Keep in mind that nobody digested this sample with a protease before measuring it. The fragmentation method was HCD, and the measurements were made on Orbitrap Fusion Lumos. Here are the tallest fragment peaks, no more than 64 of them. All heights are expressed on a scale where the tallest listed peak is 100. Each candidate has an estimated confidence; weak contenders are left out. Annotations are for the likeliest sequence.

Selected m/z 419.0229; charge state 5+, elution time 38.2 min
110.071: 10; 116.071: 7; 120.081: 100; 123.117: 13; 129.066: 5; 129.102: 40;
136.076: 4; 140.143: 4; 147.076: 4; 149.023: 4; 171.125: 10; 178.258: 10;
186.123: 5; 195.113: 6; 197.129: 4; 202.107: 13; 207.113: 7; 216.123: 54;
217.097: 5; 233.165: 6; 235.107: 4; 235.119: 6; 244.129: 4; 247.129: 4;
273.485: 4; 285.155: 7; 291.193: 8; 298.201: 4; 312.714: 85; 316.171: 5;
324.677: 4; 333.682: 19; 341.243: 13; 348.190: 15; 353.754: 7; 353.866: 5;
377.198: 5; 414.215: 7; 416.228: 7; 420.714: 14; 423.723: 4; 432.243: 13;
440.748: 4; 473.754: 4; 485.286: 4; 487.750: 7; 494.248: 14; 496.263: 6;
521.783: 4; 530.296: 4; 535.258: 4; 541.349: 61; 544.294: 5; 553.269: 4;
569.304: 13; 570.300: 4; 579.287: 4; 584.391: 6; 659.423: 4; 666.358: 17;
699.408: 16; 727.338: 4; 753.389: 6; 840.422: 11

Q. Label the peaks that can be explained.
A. 120.08 is imm F, 333.68 is y6++, 666.36 is y6+, 348.19 is internal LFS, 420.71 is y8++, 494.25 is y9++, 432.24 is y4+, 569.30 is y5+, 840.42 is y8+, 110.07 is imm H, 487.75 is b8-NH3++, 285.16 is y5++, 753.39 is y7+, 496.26 is b8++, 377.20 is y7++, 544.29 is b9-NH3++, 244.13 is b2+, 423.72 is b7-NH3++, 247.13 is y2+, 324.68 is y6-H2O++

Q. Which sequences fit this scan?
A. KDKSKEFQLFSSPHGKDL
Confidence in the match: almost certain